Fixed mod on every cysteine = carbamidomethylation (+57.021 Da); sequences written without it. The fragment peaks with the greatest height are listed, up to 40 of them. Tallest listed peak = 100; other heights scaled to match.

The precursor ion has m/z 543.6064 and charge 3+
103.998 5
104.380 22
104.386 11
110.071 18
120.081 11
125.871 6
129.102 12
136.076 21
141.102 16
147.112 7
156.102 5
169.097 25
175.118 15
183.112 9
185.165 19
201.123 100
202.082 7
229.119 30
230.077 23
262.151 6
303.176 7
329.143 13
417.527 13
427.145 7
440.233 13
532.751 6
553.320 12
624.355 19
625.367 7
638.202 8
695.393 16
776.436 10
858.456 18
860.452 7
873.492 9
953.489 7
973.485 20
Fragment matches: Imm-H = 110.071, Imm-Y = 136.076, y1 = 175.118, a2 = 201.123, internal-ND-CO = 202.082, b2 = 229.119, internal-ND = 230.077, y2 = 303.176, internal-VND = 329.143, y3 = 440.233, y4 = 553.320, y5 = 624.355, y6 = 695.393, y7 = 858.456, y8 = 973.485
Matches:
1) DLVNDVDYAALHQR | very strong, 99%
From protein: CobW/P47K family protein (L490_5037, A0ABR4RG18); Position in protein: 169-182; Precursor neutral mass: 1627.797 Da

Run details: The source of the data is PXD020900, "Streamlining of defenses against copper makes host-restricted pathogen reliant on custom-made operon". Sample source (organism): Bordetella bronchiseptica. Sample conditions: material: cells; medium: Stainer-Scholte medium. Peptides were generated by digestion with trypsin. Run on Q Exactive.